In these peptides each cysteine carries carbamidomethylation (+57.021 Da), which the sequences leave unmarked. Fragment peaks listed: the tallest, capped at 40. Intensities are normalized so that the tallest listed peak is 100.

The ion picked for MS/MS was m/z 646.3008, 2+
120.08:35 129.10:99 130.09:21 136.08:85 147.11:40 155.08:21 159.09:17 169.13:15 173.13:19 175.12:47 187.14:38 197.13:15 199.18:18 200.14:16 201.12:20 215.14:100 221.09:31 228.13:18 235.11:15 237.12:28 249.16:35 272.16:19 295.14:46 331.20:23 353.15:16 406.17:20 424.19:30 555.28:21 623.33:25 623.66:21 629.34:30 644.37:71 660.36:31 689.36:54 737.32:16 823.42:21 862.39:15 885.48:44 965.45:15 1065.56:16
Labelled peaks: {"215.14": "y2", "424.19": "b4", "555.28": "y6", "272.16": "y3", "353.15": "b3", "737.32": "b7", "197.13": "y2-H2O"}
Peptide call: (carb)-HTAAPTDPADGPV
Reliability: 35%
Measured neutral mass: 1290.587 Da

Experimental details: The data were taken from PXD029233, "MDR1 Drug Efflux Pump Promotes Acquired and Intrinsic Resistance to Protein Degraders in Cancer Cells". The specimen is from Homo sapiens. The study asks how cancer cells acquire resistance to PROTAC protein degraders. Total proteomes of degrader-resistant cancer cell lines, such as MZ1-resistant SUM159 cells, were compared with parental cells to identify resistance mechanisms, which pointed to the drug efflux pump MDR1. Sample conditions: strain: SUM159; material: cancer cells; resistance: MZ1-resistant; extract: total proteome. Enzyme: trypsin. Ion dissociation was performed by HCD.